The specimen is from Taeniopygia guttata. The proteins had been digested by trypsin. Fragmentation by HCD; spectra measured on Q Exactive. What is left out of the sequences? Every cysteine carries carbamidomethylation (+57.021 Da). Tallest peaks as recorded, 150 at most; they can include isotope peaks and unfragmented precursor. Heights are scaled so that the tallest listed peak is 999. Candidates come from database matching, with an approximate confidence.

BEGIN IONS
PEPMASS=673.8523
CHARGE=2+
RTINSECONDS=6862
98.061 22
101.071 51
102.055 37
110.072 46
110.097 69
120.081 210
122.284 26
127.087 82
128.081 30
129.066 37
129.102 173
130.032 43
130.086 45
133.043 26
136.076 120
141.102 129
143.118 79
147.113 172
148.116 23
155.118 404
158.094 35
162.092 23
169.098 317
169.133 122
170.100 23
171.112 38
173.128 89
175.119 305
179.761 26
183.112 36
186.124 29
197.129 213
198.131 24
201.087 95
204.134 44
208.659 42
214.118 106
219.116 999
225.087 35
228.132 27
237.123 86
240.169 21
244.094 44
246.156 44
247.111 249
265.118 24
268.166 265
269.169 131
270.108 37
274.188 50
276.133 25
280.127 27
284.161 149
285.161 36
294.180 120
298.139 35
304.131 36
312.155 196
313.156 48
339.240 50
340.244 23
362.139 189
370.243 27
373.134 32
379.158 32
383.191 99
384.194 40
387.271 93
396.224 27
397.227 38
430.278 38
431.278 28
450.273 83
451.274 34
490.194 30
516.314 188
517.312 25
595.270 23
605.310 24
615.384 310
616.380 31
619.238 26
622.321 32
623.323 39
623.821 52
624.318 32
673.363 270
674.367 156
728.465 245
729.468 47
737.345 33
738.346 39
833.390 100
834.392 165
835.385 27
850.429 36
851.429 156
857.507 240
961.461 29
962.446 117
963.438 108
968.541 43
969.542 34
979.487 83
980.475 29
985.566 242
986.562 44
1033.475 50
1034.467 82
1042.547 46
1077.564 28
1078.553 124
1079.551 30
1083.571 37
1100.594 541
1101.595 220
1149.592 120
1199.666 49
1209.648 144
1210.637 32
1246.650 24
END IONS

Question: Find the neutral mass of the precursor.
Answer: By the relation M = (m/z − 1.00728) × 2, M is 1345.690 Da.

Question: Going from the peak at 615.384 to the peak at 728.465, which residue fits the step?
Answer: The distance between the peaks is 113.081, which fits the residue mass of leucine or isoleucine (L/I), 113.084.

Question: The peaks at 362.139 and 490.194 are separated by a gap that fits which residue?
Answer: The gap amounts to 128.055; the matching residue is glutamine (Q) at residue mass 128.059.

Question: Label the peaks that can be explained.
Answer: [(175.119, "y1 +R"), (274.188, "y2 +V"), (387.271, "y3 +I"), (516.314, "y4 +E"), (615.384, "y5 +V"), (728.465, "y6 +I"), (857.507, "y7 +E"), (985.566, "y8 +Q"), (1100.594, "y9 +D"), (1199.666, "y10 +V"), (247.111, "b2 +M[+15.9949]V"), (362.139, "b3 +D"), (490.194, "b4 +Q"), (619.238, "b5 +E"), (158.094, "y1-17"), (370.243, "y3-17"), (968.541, "y8-17"), (1083.571, "y9-17"), (183.112, "b2-64"), (298.139, "b3-64"), (219.116, "a2"), (373.134, "internal DQE"), (101.071, "immonium Q"), (102.055, "immonium E"), (729.468, "y6+i"), (969.542, "y8-17+i"), (986.562, "y8+i"), (1101.595, "y9+i")]

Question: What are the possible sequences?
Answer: M[+15.9949]VDQEIVEIVR
Confidence: 99%
Other candidates: none close
Probably co-isolated: VPAVQIDGDGVFK/2 at m/z 672.86, with y1 147.113, b2 197.129, b3 268.166, y2 294.180, y4 450.273, y6 622.321, y7 737.345, y8 850.429